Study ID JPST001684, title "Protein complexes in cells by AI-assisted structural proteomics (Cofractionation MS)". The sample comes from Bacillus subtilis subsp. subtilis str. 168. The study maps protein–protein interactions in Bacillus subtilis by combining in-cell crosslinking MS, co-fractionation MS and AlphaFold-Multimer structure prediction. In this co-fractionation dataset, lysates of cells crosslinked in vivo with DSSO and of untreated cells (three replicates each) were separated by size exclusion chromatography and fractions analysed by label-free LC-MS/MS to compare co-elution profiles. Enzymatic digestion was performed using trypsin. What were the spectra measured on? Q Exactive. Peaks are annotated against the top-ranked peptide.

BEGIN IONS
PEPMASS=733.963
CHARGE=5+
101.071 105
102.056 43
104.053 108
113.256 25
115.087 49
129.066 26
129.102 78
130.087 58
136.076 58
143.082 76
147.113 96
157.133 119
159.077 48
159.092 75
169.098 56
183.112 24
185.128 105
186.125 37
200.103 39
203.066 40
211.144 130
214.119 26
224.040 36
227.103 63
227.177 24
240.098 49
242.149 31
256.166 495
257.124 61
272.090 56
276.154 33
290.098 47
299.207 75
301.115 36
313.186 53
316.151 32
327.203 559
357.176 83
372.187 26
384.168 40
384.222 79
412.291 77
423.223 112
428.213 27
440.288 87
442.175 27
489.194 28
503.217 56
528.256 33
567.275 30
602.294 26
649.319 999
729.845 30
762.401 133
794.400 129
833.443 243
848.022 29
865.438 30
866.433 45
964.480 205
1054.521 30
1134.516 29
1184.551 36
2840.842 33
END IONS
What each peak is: 147.113 is y1 +K, 276.154 is y2 +E, 423.223 is y3 +F, 649.319 is y5 +PE, 762.401 is y6 +I, 833.443 is y7 +A, 964.480 is y8 +M, 143.082 is b2 +AA, 256.166 is b3 +L, 327.203 is b4 +A, 440.288 is b5 +I, 129.102 is y1-H2O, 130.087 is y1-NH3, 602.294 is y10-NH3^2, 115.087 is a2, 299.207 is a4, 412.291 is a5, 129.066 is int. GA, 157.133 is int. AL-CO, 159.077 is int. SA, 185.128 is int. AL, 200.103 is int. AQ, 203.066 is int. SD, 211.144 is int. IP, 227.103 is int. PE, 242.149 is int. AIG, 257.124 is int. QQ, 272.090 is int. SDS-H2O, 290.098 is int. SDS, 301.115 is int. GADG, 313.186 is int. AIGA, 316.151 is int. LSD, 357.176 is int. IGAD, 503.217 is int. PEFE, 567.275 is int. PDPSVA, 101.071 is Imm-Q, 102.056 is Imm-E, 104.053 is Imm-M
Best match: AALAIGADGVMAEVHPDPSVALSDSAQQMAIPEFEK
Match probability: 90%
Other contenders: nothing close
Mods: none
Calculated monoisotopic mass: 3664.7753 Da
Intensity explained: 82%
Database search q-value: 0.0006
Protein: Protein AroA(G) (aroA, P39912)
Organism: Bacillus subtilis